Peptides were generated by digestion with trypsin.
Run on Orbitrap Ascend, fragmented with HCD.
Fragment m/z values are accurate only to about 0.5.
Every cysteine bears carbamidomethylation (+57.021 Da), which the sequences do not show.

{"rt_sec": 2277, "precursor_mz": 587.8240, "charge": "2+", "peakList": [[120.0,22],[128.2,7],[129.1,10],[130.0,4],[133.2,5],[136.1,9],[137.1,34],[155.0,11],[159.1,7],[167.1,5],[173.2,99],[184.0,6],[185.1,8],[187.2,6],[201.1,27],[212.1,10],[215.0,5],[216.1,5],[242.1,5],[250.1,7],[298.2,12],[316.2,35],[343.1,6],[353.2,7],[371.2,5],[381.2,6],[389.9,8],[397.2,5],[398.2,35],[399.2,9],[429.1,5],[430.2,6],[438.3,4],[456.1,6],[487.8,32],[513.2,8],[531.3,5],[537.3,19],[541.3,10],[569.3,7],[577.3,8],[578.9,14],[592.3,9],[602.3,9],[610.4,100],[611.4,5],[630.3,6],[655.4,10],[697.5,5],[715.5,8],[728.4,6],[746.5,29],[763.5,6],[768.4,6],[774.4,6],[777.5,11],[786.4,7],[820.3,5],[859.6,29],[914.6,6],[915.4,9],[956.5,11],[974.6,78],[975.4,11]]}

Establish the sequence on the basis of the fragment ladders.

The precursor appears at m/z 587.8240 with charge 2+; its neutral mass is 1173.633 Da.

y ladder from the C-terminus, baseline water + proton = 19.018:
y 212.1: +193.1 = an unread stretch
y 398.2: +186.1 = W
y 513.2: +115.0 = D
y 610.4: +97.2 = P
y 746.5: +136.1 = an unread stretch
y 859.6: +113.1 = L/I
y 974.6: +115.0 = D
Step from the last y ion to MH+: 200.0 = perhaps A + E, or L/I + S, or T + V (order unknown)

The b series is read from the N-terminus and starts from a proton (1.007):
b2 201.1: +200.1 = perhaps A + E, or L/I + S, or T + V (order unknown)
b3 316.2: +115.1 = D
b4 429.1: +112.9 = L/I
b 777.5: +348.4 = an unread stretch
From the last b ion to the whole peptide (MH+ - H2O): 379.1 = an unread stretch

That gives (200.1 Da)DL(136.1 Da)PDW(193.1 Da); these steps do not settle the rest. Each L may be isoleucine.

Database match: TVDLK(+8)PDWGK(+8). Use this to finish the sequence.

TV weighs 200.116, for the gap of 200.1.
K(+8) weighs 136.109, for the gap of 136.1.
GK(+8) weighs 193.131, for the gap of 193.1.
The peptide's calculated mass is 1173.636 Da.

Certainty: 99%
Annotation: 212.1 y2 | 398.2 y3 | 513.2 y4 | 610.4 y5 | 746.5 y6 | 859.6 y7 | 974.6 y8 | 487.8 y8++ | 201.1 b2 | 316.2 b3 | 429.1 b4 | 777.5 b7 | 137.1 y1-H2O | 381.2 y3-NH3 | 592.3 y5-H2O | 728.4 y6-H2O | 956.5 y8-H2O | 298.2 b3-H2O | 173.2 a2 | 537.3 y9++ or a5 | 578.9 precursor-H2O++ | 159.1 W immonium | 399.2 y3 isotope | 611.4 y5 isotope | 975.4 y8 isotope